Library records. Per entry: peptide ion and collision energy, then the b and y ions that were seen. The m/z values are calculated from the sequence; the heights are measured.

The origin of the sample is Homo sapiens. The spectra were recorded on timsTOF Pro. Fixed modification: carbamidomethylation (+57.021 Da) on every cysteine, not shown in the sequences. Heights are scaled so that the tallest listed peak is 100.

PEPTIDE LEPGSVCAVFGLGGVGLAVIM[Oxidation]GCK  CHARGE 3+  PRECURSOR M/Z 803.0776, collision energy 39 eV
243.134/60 b2,307.143/89 y2,364.165/75 y3,511.200/39 y4,532.286/56 y10^2,583.309/24 b6
624.284/58 y5,723.353/95 y6,743.339/15 b7,794.390/68 y7,814.376/40 b8,907.474/13 y8
964.495/100 y9,1063.564/32 y10,1083.049/32 y22^2,1117.535/29 b11,1177.607/36 y12,1287.640/37 b13
1347.712/51 y14,1494.781/77 y15

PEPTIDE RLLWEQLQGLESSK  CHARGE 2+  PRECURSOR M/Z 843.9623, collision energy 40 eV
321.177/52 y3,383.277/93 b3,450.219/47 y4,563.304/67 y5,569.356/38 b4,620.325/93 y6
698.398/63 b5,748.384/65 y7,826.457/100 b6,861.468/75 y8,939.541/73 b7,989.526/77 y9
1067.600/68 b8,1237.705/57 b10,1540.812/17 b13

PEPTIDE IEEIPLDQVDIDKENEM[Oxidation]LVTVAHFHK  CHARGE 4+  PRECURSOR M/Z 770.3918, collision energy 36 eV
243.134/17 b2,284.172/31 y2,372.177/100 b3,420.230/5 y7^2,431.240/25 y3,485.261/21 b4
526.306/2 y9^2,568.299/28 y4,582.313/5 b5,599.824/18 y10^2,639.336/18 y5,695.397/10 b6
721.366/7 y12^2,738.405/10 y6,754.896/14 b13^2,785.888/8 y13^2,810.424/13 b7,839.452/22 y7
849.935/10 y14^2,907.449/13 y15^2,938.483/14 b8,938.521/34 y8,963.991/11 y16^2,1014.478/14 b17^2
1021.504/15 y17^2,1051.605/7 y9,1071.020/14 b18^2,1071.038/13 y18^2,1120.554/10 b19^2,1135.068/19 y19^2
1152.578/11 b10,1192.581/18 y20^2,1265.662/6 b11,1297.650/7 y22^2,1327.683/6 y11

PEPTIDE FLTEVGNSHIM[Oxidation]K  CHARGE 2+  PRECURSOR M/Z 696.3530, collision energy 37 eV
261.160/60 b2,294.148/88 y2,407.232/54 y3,544.291/73 y4,590.318/95 b5,802.388/61 y7
901.456/100 y8,985.474/12 b9,1030.499/49 y9,1131.546/36 y10

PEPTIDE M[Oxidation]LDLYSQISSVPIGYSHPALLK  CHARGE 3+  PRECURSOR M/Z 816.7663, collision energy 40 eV
376.154/60 b3,489.238/52 b4,541.371/12 y5,598.345/76 y11^2,652.301/27 b5,734.912/54 y14^2
765.462/73 y7,791.454/100 y15^2,867.392/56 b7,928.525/55 y8,985.547/66 y9,1067.508/32 b9
1094.586/77 y20^2,1195.683/46 y11

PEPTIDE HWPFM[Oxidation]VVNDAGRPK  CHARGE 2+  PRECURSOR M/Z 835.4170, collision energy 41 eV
324.146/100 b2,528.325/22 y5,568.267/8 b4,643.352/12 y6,715.302/36 b5,757.395/18 y7
814.370/19 b6,856.464/4 y8,955.532/14 y9,1142.509/10 b9,1346.688/16 y12

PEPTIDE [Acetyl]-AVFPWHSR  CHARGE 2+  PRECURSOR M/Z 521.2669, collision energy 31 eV
262.151/33 y2,399.210/35 y3,457.245/42 b4,585.289/43 y4,682.342/100 y5,829.410/20 y6
928.479/25 y7

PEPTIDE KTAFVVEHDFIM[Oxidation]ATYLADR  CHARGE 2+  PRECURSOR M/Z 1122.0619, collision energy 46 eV
474.267/77 y4,547.324/91 b5,637.330/82 y5,646.392/73 b6,775.435/15 b7,912.494/79 b8
1027.521/30 b9,1216.603/56 y10,1287.673/100 b11,1597.732/77 y13

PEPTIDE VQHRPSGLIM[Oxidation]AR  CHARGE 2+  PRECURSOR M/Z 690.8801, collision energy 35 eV
365.193/75 b3,506.276/87 y4,521.294/100 b4,618.347/61 b5,676.381/38 y6,860.466/31 y8
875.485/25 b8,988.569/47 b9,1135.604/25 b10,1206.641/10 b11

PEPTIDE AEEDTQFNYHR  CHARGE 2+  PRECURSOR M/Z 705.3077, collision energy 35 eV
201.087/12 b2,312.178/17 y2,330.130/33 b3,445.157/23 b4,475.241/30 y3,546.204/14 b5
589.284/65 y4,674.263/14 b6,736.353/100 y5,821.331/15 b7,864.411/62 y6,935.374/10 b8
965.459/19 y7,1080.486/21 y8,1098.438/2 b9,1209.528/31 y9,1235.496/3 b10

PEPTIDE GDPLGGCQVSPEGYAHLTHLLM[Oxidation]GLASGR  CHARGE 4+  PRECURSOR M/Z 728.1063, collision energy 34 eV
270.108/67 b3,319.172/59 y3,383.193/48 b4,390.210/38 y4,440.214/54 b5,467.263/71 y9^2
497.235/62 b6,535.792/99 y10^2,560.315/92 y6,586.316/68 y11^2,642.858/65 y12^2,657.266/71 b7
707.350/85 y7,711.388/86 y13^2,746.906/55 y14^2,785.325/24 b8,820.435/78 y8,828.438/13 y15^2
856.949/51 y16^2,884.393/39 b9,920.420/48 b18^2,921.470/26 y17^2,933.519/12 y9,969.996/92 y18^2
971.425/24 b10,1013.512/67 y19^2,1045.492/100 b20^2,1063.047/59 y20^2,1070.578/26 y10,1171.625/46 y11
1254.542/12 b13

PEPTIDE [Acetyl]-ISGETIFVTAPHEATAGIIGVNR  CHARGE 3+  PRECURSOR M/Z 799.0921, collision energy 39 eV
243.134/59 b2,289.162/29 y2,300.155/40 b3,388.230/20 y3,429.198/75 b4,445.252/44 y4
530.246/82 b5,558.336/75 y5,619.336/77 y12^2,643.330/36 b6,667.862/77 y13^2,671.420/27 y6
703.381/77 y14^2,728.441/45 y7,753.905/79 y15^2,790.398/94 b7,798.899/57 b15^2,799.478/90 y8
803.439/100 y16^2,876.973/47 y17^2,889.467/43 b8,900.526/19 y9,933.515/62 y18^2,971.563/47 y10
984.039/55 y19^2,990.514/47 b9,1048.560/55 y20^2,1077.071/22 y21^2,1100.606/9 y11,1120.587/44 y22^2
1237.665/22 y12,1334.718/31 y13,1506.802/22 y15